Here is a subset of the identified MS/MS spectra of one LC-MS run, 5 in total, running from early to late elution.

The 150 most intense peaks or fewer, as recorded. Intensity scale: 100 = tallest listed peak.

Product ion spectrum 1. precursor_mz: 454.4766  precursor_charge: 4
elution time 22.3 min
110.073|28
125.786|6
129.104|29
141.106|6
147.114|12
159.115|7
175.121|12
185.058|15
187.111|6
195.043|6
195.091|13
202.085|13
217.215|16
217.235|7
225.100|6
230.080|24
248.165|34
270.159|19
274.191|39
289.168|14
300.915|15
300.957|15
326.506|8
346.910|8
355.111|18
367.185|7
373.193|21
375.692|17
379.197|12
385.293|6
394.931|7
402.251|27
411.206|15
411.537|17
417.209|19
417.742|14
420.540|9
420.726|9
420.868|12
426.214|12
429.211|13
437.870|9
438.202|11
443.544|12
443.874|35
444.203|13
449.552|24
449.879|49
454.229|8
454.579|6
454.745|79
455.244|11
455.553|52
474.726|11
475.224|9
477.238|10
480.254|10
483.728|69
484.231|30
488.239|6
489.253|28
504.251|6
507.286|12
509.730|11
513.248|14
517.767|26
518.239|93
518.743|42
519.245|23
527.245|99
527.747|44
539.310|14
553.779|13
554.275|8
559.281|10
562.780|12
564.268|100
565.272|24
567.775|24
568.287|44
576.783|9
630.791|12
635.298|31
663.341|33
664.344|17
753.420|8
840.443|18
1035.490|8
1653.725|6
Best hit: VRNHENTDSVVSNDTK
Match confidence: near certain
Modified residues: none; Intensity explained: 48%; Protein's organism: Leuconostoc gelidum
Explained peaks: 147.114 (y1), 248.165 (y2), 477.238 (y4), 564.268 (y5), 663.341 (y6), 507.286 (b4), 375.692 (b6 2+), 426.214 (b7 2+), 483.728 (b8 2+), 527.245 (b9 2+), 576.783 (b10 2+), 129.104 (y1-H2O), 373.193 (y7-NH3 2+), 367.185 (b6-NH3 2+), 417.209 (b7-H2O 2+), 474.726 (b8-H2O 2+), 1035.490 (b9-H2O), 518.239 (b9-H2O 2+), 567.775 (b10-H2O 2+), 159.115 (internal SV-CO), 187.111 (internal SV), 202.085 (internal SN), 230.080 (internal ND), 110.073 (H immonium), 475.224 (b8-H2O 2+ isotope), 484.231 (b8 2+ isotope), 518.743 (b9-H2O 2+ isotope), 519.245 (b9-H2O 2+ 2nd isotope), 527.747 (b9 2+ isotope), 565.272 (y5 isotope), 664.344 (y6 isotope)

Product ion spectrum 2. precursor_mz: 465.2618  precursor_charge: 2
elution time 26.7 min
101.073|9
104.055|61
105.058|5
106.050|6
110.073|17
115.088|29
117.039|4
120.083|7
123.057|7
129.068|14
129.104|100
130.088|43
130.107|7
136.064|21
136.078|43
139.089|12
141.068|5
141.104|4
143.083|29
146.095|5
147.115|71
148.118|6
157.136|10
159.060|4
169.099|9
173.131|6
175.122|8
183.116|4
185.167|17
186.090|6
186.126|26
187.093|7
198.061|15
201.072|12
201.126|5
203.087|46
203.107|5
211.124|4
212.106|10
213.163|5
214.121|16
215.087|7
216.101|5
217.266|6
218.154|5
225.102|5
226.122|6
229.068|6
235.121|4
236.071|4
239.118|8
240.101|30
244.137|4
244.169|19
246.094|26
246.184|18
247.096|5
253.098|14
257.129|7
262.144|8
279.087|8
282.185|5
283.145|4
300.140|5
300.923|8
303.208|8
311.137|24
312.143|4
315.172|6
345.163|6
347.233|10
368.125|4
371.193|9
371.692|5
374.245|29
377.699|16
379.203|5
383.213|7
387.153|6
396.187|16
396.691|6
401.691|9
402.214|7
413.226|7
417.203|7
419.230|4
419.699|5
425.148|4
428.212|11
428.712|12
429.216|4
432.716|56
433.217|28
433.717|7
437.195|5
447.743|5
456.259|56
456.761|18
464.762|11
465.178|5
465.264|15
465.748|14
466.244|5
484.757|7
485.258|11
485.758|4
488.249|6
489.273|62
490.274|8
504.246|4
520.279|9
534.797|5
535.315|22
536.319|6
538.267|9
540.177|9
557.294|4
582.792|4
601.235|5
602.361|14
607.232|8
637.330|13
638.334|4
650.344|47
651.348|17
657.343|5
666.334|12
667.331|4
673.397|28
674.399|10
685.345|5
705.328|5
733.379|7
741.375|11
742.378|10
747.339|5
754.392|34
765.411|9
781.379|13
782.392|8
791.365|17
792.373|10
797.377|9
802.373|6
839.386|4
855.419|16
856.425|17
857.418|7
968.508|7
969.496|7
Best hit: QQAIDAGVK
Match confidence: near certain
Modified residues: none; Intensity explained: 31%; Protein's organism: Leuconostoc gelidum
Explained peaks: 147.115 (y1), 246.184 (y2), 303.208 (y3), 374.245 (y4), 489.273 (y5), 602.361 (y6), 673.397 (y7), 257.129 (b2), 129.104 (y1-H2O), 130.088 (y1-NH3), 239.118 (b2-H2O), 240.101 (b2-NH3), 311.137 (b3-NH3), 538.267 (b5-H2O), 666.334 (b7-H2O), 101.073 (a1), 456.259 (parent-H2O 2+), 465.264 (parent 2+), 130.107 (y1-H2O isotope), 148.118 (y1 isotope), 312.143 (b3-NH3 isotope), 456.761 (parent-H2O 2+ isotope), 490.274 (y5 isotope), 674.399 (y7 isotope)
Probably co-isolated: AAANTTLPHSSGAAK, 3+, precursor 466.25. Ions: 143.083 (b2), 214.121 (b3), 218.154 (y2), 429.216 (b5), 520.279 (y6), 657.343 (y7), 754.392 (y8)

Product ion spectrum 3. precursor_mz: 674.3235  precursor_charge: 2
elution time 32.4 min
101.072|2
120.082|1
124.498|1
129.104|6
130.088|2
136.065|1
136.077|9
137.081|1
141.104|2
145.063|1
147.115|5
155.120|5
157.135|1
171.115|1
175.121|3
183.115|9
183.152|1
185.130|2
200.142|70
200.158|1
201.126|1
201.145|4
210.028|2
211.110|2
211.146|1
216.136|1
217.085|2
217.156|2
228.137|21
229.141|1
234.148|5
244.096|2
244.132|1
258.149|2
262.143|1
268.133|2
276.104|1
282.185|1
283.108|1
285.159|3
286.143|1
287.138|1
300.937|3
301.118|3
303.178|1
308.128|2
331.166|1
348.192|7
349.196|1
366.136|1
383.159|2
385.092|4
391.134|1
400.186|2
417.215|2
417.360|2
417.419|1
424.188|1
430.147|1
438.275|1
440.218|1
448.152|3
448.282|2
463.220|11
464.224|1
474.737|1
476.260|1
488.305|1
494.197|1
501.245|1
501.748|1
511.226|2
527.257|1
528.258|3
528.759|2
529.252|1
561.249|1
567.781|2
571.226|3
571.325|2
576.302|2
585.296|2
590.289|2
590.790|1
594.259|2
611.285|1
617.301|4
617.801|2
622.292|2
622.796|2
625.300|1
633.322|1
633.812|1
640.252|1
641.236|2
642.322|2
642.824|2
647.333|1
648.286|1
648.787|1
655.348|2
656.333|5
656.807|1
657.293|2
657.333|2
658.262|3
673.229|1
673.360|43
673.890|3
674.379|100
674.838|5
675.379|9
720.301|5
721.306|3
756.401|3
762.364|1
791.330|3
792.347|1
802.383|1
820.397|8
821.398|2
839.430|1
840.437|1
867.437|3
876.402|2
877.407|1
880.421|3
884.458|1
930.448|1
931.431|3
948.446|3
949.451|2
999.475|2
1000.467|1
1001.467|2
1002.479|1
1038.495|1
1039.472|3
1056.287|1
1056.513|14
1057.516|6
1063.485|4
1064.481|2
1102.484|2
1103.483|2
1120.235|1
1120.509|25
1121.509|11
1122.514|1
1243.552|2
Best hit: NLGDQM[Oxidation]PLDNSK
Match confidence: near certain
Modified residues: oxidation on M6; Intensity explained: 46%; Protein's organism: Leuconostoc gelidum
Explained peaks: 147.115 (y1), 234.148 (y2), 348.192 (y3), 463.220 (y4), 576.302 (y5), 820.397 (y7), 474.737 (y8 2+), 1063.485 (y9), 1120.509 (y10), 617.301 (y11 2+), 228.137 (b2), 285.159 (b3), 400.186 (b4), 129.104 (y1-H2O), 130.088 (y1-NH3), 216.136 (y2-H2O), 331.166 (y3-NH3), 655.348 (y6-H2O), 656.333 (y6-NH3), 756.401 (y7-CH4SO), 802.383 (y7-H2O), 884.458 (y8-CH4SO), 930.448 (y8-H2O), 931.431 (y8-NH3), 1056.513 (y10-CH4SO), 211.110 (b2-NH3), 268.133 (b3-NH3), 383.159 (b4-NH3), 511.226 (b5-NH3), 611.285 (b6-CH4SO), 658.262 (b6-NH3), 200.142 (a2), 642.322 (parent-CH4SO 2+), 171.115 (internal LG), 183.152 (internal PL-CO), 211.146 (internal PL), 244.096 (internal DQ), 276.104 (internal QM[Oxidation]), 286.143 (internal LGD), 301.118 (internal GDQ), 391.134 (internal DQM[Oxidation]), 440.218 (internal PLDN), 448.152 (internal GDQM[Oxidation]), 101.072 (Q immonium), 201.145 (a2 isotope), 229.141 (b2 isotope), 349.196 (y3 isotope), 464.224 (y4 isotope), 617.801 (y11 2+ isotope), 642.824 (parent-CH4SO 2+ isotope), 657.333 (y6-NH3 isotope), 821.398 (y7 isotope), 1057.516 (y10-CH4SO isotope), 1064.481 (y9 isotope), 1121.509 (y10 isotope), 1122.514 (y10 2nd isotope)

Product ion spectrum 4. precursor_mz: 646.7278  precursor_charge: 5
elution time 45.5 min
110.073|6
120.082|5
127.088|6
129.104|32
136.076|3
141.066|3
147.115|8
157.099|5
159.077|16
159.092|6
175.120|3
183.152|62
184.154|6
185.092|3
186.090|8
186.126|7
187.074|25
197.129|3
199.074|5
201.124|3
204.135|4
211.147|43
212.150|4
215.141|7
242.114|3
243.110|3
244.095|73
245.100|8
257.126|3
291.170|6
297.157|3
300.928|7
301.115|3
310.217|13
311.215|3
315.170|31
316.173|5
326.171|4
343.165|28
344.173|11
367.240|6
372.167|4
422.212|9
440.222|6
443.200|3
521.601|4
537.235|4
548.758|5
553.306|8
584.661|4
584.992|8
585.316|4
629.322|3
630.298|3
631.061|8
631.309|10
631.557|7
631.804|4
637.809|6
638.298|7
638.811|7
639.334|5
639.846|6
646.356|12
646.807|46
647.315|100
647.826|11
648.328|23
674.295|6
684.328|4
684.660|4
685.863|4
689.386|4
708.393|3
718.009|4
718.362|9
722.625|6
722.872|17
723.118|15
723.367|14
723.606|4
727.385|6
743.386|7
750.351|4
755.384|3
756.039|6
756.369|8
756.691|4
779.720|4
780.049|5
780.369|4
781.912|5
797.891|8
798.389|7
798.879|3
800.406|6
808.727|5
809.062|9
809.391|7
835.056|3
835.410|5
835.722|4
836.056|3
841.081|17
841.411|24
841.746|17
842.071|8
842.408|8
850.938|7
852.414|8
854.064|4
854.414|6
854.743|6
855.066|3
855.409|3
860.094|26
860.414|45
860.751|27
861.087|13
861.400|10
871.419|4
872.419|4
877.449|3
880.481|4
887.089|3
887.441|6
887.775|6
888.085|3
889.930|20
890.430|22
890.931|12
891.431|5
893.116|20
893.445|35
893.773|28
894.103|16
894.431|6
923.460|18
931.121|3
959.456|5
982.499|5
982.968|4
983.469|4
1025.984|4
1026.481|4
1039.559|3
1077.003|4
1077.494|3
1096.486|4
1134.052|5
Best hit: DAGVPIVGPSANTSGKPSPTTAQHVWHDMSGK
Match confidence: near certain
Modified residues: none; Intensity explained: 43%; Protein's organism: Leuconostoc gelidum
Explained peaks: 147.115 (y1), 204.135 (y2), 291.170 (y3), 422.212 (y4), 537.235 (y5), 674.295 (y6), 959.456 (y8), 548.758 (y9 2+), 797.891 (y14 2+), 889.930 (y16 2+), 982.499 (y18 2+), 1025.984 (y19 2+), 684.328 (y19 3+), 718.009 (y20 3+), 756.039 (y21 3+), 779.720 (y22 3+), 808.727 (y23 3+), 841.081 (y24 3+), 860.094 (y25 3+), 893.116 (y26 3+), 187.074 (b2), 244.095 (b3), 343.165 (b4), 440.222 (b5), 553.306 (b6), 129.104 (y1-H2O), 186.126 (y2-H2O), 159.077 (a2), 315.170 (a4), 242.114 (internal GPS), 310.217 (internal VPI), 367.240 (internal GVPI), 110.073 (H immonium), 159.092 (W immonium), 245.100 (b3 isotope), 316.173 (a4 isotope), 684.660 (y19 3+ isotope), 756.369 (y21 3+ isotope), 780.049 (y22 3+ isotope), 798.389 (y14 2+ isotope), 809.062 (y23 3+ isotope), 809.391 (y23 3+ 2nd isotope), 841.411 (y24 3+ isotope), 841.746 (y24 3+ 2nd isotope), 890.430 (y16 2+ isotope), 890.931 (y16 2+ 2nd isotope), 891.431 (y16 2+ 3rd isotope), 893.445 (y26 3+ isotope), 893.773 (y26 3+ 2nd isotope), 894.103 (y26 3+ 3rd isotope), 1026.481 (y19 2+ isotope)

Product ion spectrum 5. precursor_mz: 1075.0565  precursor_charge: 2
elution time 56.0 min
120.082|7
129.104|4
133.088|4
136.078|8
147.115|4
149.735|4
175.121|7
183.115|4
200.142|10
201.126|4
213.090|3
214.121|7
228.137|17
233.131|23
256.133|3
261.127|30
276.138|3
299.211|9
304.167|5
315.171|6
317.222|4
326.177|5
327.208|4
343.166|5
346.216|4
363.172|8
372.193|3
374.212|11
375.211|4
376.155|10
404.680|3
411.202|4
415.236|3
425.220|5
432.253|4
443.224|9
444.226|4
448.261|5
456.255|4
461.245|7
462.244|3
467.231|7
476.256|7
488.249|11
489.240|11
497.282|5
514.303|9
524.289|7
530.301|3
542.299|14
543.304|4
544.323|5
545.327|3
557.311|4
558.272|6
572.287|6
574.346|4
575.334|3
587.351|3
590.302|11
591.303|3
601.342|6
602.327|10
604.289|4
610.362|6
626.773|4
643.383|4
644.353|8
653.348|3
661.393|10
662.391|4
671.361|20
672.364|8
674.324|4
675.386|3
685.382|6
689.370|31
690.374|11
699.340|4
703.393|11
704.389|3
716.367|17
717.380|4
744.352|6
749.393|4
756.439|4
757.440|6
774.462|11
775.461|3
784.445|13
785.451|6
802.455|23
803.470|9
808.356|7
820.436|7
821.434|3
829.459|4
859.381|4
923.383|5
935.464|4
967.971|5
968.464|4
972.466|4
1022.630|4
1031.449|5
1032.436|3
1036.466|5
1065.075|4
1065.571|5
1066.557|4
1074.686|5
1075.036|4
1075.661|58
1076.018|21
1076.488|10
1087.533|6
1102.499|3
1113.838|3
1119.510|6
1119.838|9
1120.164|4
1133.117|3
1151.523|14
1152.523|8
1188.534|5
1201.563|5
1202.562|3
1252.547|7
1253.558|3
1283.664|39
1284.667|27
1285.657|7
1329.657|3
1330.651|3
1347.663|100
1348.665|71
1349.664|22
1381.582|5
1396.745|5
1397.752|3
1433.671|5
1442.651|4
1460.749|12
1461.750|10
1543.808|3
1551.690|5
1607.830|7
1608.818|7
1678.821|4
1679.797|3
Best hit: VGGLSGAFIPVSEDAGM[Oxidation]IDAVK
Match confidence: near certain
Modified residues: oxidation on M17; Intensity explained: 47%
Explained peaks: 147.115 (y1), 317.222 (y3), 432.253 (y4), 749.393 (y7), 820.436 (y8), 935.464 (y9), 1151.523 (y11), 1347.663 (y13), 674.324 (y13 2+), 1460.749 (y14), 1607.830 (y15), 214.121 (b3), 327.208 (b4), 542.299 (b7), 689.370 (b8), 802.455 (b9), 299.211 (y3-H2O), 756.439 (y8-CH4SO), 1087.533 (y11-CH4SO), 1283.664 (y13-CH4SO), 1329.657 (y13-H2O), 1396.745 (y14-CH4SO), 524.289 (b7-H2O), 671.361 (b8-H2O), 784.445 (b9-H2O), 129.104 (a2), 514.303 (a7), 774.462 (a9), 1066.557 (parent-NH3 2+), 228.137 (internal GGL), 276.138 (internal GAF), 315.171 (internal GGLS), 363.172 (internal SGAF), 120.082 (F immonium), 543.304 (b7 isotope), 672.364 (b8-H2O isotope), 690.374 (b8 isotope), 775.461 (a9 isotope), 785.451 (b9-H2O isotope), 821.434 (y8 isotope), 1152.523 (y11 isotope), 1284.667 (y13-CH4SO isotope), 1330.651 (y13-H2O isotope), 1348.665 (y13 isotope), 1349.664 (y13 2nd isotope), 1397.752 (y14-CH4SO isotope), 1461.750 (y14 isotope)

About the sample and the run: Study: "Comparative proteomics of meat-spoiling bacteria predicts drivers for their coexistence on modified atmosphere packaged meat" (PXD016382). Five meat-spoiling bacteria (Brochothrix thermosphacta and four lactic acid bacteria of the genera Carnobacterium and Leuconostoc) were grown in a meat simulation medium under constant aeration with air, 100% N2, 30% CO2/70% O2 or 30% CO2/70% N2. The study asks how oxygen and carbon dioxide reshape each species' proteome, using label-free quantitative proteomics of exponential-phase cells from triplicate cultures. The sample: material: bacterial cells; medium: meat simulation medium; time: exponential growth phase. Protein cleavage by trypsin. Fragment spectra were generated by HCD and measured on Q Exactive HF-X.